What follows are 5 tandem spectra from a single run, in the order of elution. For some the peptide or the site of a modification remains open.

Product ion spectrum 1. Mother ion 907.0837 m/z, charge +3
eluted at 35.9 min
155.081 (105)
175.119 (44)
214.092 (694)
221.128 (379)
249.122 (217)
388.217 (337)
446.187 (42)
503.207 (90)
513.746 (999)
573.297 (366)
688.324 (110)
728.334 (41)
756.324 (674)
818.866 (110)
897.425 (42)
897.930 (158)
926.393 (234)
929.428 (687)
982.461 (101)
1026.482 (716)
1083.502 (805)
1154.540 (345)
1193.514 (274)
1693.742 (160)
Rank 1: GAP(ox)GDRGEP(ox)GPP(ox)GPAGFAGPP(ox)GADGQP(ox)GAK [35%]; alternatively none of these [65%]
Interpreted peaks: 513.746 (y(11)^2+); 1083.502 (y(12)); 1026.482 (y(11)); 929.428 (y(10)); 756.324 (b(8)); 573.297 (y(6)); 1154.540 (y(13)); 388.217 (y(4)); 1193.514 (b(13)); 926.393 (b(10)); 1693.742 (b(19)); 688.324 (y(7)); 818.866 (b(18)^2+); 155.081 (internal GP); 982.461 (y(22)^2+); 897.425 (y(20)^2+); 728.334 (a(8))

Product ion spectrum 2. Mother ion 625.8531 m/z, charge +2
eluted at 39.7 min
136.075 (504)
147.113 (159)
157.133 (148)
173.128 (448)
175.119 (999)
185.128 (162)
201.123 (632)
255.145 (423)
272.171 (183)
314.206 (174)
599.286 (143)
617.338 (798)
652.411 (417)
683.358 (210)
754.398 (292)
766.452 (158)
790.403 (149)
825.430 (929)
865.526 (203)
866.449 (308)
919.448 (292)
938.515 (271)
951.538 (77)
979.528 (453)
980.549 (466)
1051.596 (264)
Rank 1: NRN(deam)VNPVALPR [95%]
Bonds covered: 7 of 10
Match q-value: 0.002
From protein: Cathepsin G (CTSG, P08311)
Stretches of unproven order: N1-R2, P6-A8
Interpreted peaks: 175.119 (y(1)); 617.338 (parent-NH3^2+); 980.549 (y(9)); 979.528 (b(9)); 255.145 (y(2)-NH3); 652.411 (y(6)); 866.449 (b(8)); 865.526 (y(8)); 272.171 (y(2)); 185.128 (internal AL); 766.452 (y(7)); 157.133 (internal AL-CO); 599.286 (b(5)); 951.538 (a(9))

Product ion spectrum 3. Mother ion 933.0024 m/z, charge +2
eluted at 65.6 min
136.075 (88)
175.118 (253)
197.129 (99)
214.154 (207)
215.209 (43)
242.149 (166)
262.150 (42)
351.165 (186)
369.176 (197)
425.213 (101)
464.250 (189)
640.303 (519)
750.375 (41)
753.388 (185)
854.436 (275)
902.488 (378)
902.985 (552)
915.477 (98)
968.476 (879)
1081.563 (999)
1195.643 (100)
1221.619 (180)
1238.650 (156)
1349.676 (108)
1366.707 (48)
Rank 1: QLGSLQRLN(deam)TLSQYSR [55%]; alternatively QLGSLQ(deam)RLNTLSQYSR [30%]; alternatively none of these [15%]
From protein: Ameloblastin (AMBN, Q9NP70)
Interpreted peaks (best match): 640.303 (y(5)); 854.436 (y(7)); 175.118 (y(1)); 214.154 (a(2)); 369.176 (b(4)-NH3); 753.388 (y(6)); 1221.619 (y(10)-NH3); 242.149 (b(2)); 1238.650 (y(10)); 1349.676 (y(11)-NH3); 425.213 (y(3)); 136.075 (Y immonium); 1366.707 (y(11)); 262.150 (y(2))

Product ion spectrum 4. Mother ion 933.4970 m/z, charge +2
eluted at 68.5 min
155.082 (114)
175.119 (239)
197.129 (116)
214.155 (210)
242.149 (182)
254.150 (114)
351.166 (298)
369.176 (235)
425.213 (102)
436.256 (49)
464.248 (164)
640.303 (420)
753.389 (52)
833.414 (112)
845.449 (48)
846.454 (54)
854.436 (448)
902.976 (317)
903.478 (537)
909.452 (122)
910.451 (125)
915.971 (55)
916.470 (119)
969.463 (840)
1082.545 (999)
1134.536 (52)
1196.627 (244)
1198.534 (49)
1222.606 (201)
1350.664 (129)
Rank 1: QLGSLQR(cit)LN(deam)TLSQYSR [65%]; alternatively QLGSLQRLN(deam)TLSQYSR isolated at M+1 [30%]; alternatively QLGSLQ(deam)RLN(deam)TLSQYSR [5%]
From protein: Ameloblastin (AMBN, Q9NP70)
Interpreted peaks (best match): 1082.545 (y(9)); 969.463 (y(8)); 854.436 (y(7)); 640.303 (y(5)); 175.119 (y(1)); 369.176 (b(4)-NH3); 214.155 (a(2)); 1222.606 (y(10)-NH3); 242.149 (b(2)); 1350.664 (y(11)-NH3); 425.213 (y(3)); 753.389 (y(6))

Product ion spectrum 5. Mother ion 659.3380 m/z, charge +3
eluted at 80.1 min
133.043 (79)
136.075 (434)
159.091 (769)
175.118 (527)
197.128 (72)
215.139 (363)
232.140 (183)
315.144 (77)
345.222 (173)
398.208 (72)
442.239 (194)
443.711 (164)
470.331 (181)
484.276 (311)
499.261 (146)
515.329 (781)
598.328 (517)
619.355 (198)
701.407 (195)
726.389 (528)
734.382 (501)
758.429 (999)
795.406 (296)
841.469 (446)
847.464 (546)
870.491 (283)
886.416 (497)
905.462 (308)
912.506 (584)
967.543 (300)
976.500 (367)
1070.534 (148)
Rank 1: RLGN(deam)GVQC(cam)LAM(ox)GWGLLGR isolated at M+1 [90%]
Bonds covered: 13 of 17
From protein: Neutrophil elastase (ELANE, P08246)
Stretches of unproven order: R1-N4, G14-L15
Interpreted peaks: 758.429 (y(7)); 515.329 (y(5)); 159.091 (W immonium); 912.506 (y(9)-CH4SO); 726.389 (b(7)); 175.118 (y(1)); 598.328 (b(6)); 886.416 (b(8)); 841.469 (y(8)-CH4SO); 976.500 (y(9)); 905.462 (y(8)); 701.407 (y(6)); 442.239 (b(4)); 232.140 (y(2)); 345.222 (y(3)); 443.711 (b(8)^2+); 1070.534 (b(10)); 499.261 (b(5)); 133.043 (C(cam) immonium)

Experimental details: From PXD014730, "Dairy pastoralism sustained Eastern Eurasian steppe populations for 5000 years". The origin of the sample is Homo sapiens. Ancient dental calculus from individuals at archaeological sites in the Eastern Eurasian steppe was analysed by shotgun proteomics to detect dietary milk proteins. The aim was to date the onset of ruminant and horse dairying across about 5000 years. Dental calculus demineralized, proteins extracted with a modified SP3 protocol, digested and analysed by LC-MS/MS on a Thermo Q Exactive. Recorded for this sample: material: dental calculus; extract: demineralized, SP3 protein extraction. enzyme=trypsin. Source instrument: Q Exactive.